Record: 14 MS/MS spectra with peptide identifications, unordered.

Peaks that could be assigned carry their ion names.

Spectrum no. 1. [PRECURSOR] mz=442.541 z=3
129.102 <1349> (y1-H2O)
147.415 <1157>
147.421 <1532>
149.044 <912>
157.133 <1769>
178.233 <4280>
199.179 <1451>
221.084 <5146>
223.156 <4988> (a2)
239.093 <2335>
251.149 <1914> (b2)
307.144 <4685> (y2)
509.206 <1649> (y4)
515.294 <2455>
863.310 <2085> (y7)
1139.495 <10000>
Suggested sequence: HIIVC[Carbamidomethyl]GHSDC[Carbamidomethyl]K
Chance of being right: 90%
Formula: C54H88N18O17S2
Bonds covered: 4 of 10
Neutral mass: 1324.601 Da
Stretches of unproven order: H1-I2, I3-V4, C5-H7, S8-D9, C10-K11

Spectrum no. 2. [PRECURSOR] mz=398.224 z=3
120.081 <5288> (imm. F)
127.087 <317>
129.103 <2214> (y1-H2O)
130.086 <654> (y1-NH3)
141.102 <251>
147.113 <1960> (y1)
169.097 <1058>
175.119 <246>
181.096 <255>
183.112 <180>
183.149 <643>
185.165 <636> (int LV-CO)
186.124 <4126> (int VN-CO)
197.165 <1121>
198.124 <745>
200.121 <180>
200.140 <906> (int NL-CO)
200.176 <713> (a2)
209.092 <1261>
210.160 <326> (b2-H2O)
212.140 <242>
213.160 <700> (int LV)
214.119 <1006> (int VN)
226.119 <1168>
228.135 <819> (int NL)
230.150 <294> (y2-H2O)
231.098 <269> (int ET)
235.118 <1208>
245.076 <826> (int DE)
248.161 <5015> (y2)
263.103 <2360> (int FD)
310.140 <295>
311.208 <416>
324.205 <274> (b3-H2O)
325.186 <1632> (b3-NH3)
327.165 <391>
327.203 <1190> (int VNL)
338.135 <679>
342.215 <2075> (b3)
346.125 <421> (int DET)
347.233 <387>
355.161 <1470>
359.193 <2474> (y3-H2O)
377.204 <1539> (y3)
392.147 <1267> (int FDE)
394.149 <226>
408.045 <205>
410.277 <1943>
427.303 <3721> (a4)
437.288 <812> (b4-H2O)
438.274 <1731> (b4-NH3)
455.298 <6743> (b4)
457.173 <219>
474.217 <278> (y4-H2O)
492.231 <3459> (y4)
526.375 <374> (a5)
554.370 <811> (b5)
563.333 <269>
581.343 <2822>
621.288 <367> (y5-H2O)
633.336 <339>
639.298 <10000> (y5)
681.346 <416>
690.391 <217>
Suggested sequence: KVNLVFDETK
Chance of being right: 99%
Formula: C54H89N13O17
Bonds covered: 7 of 9
Neutral mass: 1191.650 Da
Stretches of unproven order: K1-N3

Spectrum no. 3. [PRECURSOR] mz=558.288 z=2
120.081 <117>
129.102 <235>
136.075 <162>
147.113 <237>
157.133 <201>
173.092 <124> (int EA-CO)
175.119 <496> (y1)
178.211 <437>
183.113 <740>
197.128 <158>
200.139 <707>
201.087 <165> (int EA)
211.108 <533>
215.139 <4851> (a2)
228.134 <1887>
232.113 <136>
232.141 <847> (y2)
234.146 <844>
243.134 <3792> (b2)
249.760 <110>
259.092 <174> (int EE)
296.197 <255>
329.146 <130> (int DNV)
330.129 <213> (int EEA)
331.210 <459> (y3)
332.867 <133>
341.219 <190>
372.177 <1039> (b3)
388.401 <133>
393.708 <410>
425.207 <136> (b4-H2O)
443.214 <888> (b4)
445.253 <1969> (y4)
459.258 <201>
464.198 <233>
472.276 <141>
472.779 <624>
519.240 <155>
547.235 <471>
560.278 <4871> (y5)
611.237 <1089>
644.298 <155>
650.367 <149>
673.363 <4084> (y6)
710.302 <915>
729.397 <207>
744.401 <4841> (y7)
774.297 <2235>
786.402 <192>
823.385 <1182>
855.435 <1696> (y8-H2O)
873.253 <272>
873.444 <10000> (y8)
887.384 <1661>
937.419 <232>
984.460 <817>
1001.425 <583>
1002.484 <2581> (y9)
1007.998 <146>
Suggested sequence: LEEAIDNVGR
Chance of being right: 99%
Formula: C46H78N14O18
Bonds covered: 9 of 9
Neutral mass: 1114.561 Da
Stretches of unproven order: none

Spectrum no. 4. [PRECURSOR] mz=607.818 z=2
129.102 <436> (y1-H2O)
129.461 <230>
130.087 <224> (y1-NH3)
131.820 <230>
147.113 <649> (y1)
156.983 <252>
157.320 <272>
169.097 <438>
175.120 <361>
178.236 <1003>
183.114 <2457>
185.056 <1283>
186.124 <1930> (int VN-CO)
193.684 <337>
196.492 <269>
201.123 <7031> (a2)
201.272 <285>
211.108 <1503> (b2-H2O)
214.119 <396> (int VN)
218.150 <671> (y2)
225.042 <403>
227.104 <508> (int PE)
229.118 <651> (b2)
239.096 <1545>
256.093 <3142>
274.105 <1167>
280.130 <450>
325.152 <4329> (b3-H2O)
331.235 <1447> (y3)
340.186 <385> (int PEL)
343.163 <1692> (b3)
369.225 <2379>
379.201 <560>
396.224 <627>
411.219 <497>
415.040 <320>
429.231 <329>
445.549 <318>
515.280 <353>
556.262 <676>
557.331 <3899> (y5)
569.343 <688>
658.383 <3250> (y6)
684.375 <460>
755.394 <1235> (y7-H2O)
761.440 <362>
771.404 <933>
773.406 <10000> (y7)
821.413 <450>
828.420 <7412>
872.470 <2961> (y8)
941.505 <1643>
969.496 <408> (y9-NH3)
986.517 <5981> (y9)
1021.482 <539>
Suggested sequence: EVNVDTPELAK
Chance of being right: 99%
Formula: C52H87N13O20
Bonds covered: 8 of 10
Neutral mass: 1213.621 Da
Stretches of unproven order: E1-V2, P7-E8

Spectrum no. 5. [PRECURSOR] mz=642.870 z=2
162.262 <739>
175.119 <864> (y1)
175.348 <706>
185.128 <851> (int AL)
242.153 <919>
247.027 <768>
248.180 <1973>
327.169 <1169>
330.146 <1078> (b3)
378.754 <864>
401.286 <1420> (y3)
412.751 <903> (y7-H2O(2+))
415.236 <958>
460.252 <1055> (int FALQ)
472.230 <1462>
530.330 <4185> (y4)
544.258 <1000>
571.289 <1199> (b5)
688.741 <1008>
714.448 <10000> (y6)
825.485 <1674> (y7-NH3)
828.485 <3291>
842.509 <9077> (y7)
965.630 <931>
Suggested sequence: [Gln->pyro-Glu]-QFALQAIELLR
Chance of being right: 99%
Formula: C60H97N15O16
Bonds covered: 6 of 10
Neutral mass: 1283.725 Da
Stretches of unproven order: Q1-A3, A6-I7

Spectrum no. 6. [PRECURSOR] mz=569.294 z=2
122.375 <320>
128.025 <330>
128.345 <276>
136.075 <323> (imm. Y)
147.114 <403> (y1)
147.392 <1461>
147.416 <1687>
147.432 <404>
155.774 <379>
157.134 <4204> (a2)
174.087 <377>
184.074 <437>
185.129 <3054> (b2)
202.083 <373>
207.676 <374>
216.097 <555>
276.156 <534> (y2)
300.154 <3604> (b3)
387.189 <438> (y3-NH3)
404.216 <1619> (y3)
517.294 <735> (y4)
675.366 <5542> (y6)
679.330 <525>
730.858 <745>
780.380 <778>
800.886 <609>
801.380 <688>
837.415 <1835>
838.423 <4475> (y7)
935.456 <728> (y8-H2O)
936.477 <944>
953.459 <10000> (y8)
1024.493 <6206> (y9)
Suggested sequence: IADYGTIQEK
Chance of being right: 99%
Formula: C50H80N12O18
Bonds covered: 8 of 9
Neutral mass: 1136.573 Da
Stretches of unproven order: G5-T6

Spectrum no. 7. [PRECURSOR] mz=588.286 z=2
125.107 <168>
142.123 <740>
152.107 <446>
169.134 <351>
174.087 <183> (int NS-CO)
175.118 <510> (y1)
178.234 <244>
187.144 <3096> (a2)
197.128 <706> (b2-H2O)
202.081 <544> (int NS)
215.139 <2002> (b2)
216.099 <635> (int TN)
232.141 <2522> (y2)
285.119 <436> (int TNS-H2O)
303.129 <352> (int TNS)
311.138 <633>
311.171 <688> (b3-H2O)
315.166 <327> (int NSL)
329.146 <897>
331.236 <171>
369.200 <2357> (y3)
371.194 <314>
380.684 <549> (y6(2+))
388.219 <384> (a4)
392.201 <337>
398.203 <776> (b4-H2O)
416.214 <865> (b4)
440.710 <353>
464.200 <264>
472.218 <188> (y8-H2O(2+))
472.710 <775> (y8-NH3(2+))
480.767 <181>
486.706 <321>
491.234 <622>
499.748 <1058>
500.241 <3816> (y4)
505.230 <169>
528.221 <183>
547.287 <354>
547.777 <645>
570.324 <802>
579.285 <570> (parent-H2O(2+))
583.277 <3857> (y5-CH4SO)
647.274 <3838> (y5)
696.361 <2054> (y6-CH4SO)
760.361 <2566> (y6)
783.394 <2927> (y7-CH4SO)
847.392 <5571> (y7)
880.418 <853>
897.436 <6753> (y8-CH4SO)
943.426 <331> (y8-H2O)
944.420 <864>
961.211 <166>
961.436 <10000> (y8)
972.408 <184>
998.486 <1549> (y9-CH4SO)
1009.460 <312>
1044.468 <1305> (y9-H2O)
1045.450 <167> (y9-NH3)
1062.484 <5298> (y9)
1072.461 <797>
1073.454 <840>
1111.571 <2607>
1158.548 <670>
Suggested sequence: LTNSLM[Oxidation]MHGR
Chance of being right: 98%
Formula: C47H82N16O15S2
Bonds covered: 9 of 9
Neutral mass: 1174.557 Da
Stretches of unproven order: none

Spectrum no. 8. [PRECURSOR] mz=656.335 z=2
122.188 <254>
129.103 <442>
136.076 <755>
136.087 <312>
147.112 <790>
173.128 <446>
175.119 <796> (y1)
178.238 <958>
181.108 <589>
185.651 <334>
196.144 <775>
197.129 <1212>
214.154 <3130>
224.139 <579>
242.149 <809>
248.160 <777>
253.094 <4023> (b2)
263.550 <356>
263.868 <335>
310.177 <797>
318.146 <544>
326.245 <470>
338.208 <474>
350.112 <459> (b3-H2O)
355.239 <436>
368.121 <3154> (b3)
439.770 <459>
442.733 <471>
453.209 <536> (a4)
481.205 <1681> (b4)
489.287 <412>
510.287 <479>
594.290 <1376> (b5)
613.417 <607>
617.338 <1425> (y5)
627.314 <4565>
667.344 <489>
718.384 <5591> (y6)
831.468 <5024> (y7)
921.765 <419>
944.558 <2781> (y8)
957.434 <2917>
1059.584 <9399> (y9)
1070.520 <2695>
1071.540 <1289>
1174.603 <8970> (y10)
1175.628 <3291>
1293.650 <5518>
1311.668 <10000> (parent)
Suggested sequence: HDDLLTQNLSR
Chance of being right: 99%
Formula: C54H90N18O20
Bonds covered: 7 of 10
Neutral mass: 1310.655 Da
Stretches of unproven order: Q7-S10

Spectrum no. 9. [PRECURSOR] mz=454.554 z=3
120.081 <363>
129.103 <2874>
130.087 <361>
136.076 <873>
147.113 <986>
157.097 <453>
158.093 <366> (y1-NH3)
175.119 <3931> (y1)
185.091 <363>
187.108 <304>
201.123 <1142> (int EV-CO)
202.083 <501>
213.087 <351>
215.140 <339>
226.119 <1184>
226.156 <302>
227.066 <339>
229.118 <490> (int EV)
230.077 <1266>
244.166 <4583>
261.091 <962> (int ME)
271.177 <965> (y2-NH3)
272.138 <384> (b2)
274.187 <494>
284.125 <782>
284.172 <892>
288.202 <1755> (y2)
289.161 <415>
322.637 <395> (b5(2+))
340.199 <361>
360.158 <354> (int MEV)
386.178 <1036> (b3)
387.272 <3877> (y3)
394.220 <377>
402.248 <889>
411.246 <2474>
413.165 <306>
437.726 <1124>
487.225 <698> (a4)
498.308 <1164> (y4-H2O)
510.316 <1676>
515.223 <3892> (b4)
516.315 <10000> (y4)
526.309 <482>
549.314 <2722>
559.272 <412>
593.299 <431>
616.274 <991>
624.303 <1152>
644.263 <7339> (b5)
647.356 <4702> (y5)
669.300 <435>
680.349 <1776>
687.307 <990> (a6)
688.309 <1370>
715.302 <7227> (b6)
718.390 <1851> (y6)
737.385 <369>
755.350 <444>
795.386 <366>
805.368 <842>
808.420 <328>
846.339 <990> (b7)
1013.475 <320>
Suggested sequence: DRNEEAMEVLR
Chance of being right: 99%
Formula: C54H92N18O21S
Bonds covered: 9 of 10
Neutral mass: 1360.640 Da
Stretches of unproven order: D1-R2

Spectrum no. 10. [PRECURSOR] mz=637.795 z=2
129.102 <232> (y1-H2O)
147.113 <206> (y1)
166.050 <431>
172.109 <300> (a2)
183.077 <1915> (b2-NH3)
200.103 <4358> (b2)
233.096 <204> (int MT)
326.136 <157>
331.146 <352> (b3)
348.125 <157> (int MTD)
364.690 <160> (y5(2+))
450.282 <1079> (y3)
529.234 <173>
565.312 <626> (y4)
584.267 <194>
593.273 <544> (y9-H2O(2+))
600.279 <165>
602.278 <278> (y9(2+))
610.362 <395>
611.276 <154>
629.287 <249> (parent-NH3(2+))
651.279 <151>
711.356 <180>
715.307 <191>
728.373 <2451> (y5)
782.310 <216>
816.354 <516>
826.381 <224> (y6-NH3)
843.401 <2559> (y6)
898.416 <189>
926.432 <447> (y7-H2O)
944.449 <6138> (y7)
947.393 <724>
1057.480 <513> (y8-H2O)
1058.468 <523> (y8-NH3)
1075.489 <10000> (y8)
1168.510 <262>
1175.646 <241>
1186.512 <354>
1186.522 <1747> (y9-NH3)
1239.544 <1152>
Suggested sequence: AQMTDYDRFK
Chance of being right: 99%
Formula: C55H83N15O18S
Bonds covered: 8 of 9
Neutral mass: 1273.575 Da
Stretches of unproven order: R8-F9

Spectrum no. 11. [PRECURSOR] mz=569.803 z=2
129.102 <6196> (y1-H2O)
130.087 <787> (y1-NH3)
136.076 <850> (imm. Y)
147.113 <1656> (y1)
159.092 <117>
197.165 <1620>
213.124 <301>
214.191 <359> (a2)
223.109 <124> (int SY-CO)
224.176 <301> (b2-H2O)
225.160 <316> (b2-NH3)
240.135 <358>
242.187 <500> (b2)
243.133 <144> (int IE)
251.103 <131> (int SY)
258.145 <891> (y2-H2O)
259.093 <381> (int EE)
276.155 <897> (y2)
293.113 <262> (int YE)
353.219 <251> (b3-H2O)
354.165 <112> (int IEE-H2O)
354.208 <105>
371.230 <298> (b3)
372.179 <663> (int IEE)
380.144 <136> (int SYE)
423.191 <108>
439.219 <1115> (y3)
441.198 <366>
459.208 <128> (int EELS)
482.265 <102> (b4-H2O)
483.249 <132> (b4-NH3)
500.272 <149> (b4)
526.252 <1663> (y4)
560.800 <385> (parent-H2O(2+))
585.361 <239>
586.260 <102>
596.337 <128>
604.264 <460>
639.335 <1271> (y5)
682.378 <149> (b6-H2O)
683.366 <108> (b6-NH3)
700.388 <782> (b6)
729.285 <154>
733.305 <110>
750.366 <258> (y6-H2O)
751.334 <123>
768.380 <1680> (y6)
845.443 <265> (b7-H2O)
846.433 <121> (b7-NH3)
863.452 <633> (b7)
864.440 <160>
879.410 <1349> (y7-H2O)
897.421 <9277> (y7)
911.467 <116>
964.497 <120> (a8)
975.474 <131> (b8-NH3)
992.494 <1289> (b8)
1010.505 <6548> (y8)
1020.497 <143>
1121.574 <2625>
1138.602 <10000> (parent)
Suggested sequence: KIEELSYEK
Chance of being right: 99%
Formula: C51H83N11O18
Bonds covered: 8 of 8
Neutral mass: 1137.591 Da
Stretches of unproven order: none

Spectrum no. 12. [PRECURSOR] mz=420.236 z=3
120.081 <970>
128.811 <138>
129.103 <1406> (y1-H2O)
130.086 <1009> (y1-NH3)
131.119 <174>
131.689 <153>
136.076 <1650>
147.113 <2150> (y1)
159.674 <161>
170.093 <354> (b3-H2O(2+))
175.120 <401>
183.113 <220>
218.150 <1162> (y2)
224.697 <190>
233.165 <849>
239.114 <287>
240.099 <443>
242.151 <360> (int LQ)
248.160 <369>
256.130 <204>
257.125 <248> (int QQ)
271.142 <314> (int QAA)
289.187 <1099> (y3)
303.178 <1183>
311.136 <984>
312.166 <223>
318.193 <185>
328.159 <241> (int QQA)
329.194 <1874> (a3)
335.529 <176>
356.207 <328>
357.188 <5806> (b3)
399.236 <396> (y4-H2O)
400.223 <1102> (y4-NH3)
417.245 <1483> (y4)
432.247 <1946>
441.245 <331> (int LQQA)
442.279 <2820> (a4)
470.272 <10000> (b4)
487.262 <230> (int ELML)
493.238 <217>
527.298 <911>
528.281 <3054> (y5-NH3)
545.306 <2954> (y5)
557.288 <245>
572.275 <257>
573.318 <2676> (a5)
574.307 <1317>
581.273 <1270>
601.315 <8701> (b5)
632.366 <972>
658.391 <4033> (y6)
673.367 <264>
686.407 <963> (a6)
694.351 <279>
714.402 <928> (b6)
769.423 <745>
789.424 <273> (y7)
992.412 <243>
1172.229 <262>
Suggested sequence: RAELMLQQAAK
Chance of being right: 99%
Formula: C53H95N17O16S
Bonds covered: 8 of 10
Neutral mass: 1257.686 Da
Stretches of unproven order: R1-E3

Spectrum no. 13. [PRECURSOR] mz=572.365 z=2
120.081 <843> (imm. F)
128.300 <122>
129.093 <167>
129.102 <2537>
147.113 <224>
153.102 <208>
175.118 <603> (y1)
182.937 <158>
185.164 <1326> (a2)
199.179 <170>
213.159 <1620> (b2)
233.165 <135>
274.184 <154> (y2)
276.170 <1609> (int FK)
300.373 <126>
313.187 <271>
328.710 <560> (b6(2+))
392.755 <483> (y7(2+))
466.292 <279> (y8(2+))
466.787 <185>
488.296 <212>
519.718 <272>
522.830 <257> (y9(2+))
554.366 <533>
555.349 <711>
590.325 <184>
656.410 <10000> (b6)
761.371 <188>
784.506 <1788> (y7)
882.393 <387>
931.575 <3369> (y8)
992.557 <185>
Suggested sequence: VLFKPATIVR
Chance of being right: 99%
Formula: C55H94N14O12
Bonds covered: 6 of 9
Neutral mass: 1142.715 Da
Stretches of unproven order: K4-A6, T7-I8

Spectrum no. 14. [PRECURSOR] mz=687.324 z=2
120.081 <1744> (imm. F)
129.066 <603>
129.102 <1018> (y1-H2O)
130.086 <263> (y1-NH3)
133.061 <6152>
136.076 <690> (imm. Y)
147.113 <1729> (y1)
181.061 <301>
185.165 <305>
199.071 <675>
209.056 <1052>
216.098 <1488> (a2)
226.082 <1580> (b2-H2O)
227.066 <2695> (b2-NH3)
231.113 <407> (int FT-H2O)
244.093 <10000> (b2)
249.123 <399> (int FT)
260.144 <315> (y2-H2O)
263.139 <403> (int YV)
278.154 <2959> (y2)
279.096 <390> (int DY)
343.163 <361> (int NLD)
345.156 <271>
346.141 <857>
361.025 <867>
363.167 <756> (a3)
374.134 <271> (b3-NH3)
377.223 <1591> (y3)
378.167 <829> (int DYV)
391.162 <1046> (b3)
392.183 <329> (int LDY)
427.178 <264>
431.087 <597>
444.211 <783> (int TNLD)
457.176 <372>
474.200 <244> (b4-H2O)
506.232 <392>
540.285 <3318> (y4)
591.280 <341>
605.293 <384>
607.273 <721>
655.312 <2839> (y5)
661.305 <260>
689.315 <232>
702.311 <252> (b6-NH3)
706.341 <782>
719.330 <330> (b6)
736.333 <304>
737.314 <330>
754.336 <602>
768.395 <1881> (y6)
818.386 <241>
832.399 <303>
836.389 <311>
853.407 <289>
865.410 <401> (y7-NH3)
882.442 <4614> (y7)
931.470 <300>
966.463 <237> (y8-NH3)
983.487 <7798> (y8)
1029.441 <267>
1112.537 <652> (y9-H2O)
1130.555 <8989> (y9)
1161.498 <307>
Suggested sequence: DQFTNLDYVMK
Chance of being right: 99%
Formula: C61H92N14O20S
Bonds covered: 9 of 10
Neutral mass: 1372.633 Da
Stretches of unproven order: D1-Q2

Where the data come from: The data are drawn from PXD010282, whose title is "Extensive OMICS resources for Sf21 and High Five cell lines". The study's record names Spodoptera frugiperda and Trichoplusia ni. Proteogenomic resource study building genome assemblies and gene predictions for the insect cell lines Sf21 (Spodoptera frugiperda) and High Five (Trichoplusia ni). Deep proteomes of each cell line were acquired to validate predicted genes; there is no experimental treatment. The sample was digested using trypsin. These are deconvoluted peaks, so an ion of higher charge, the precursor included, can appear at its 1+ m/z.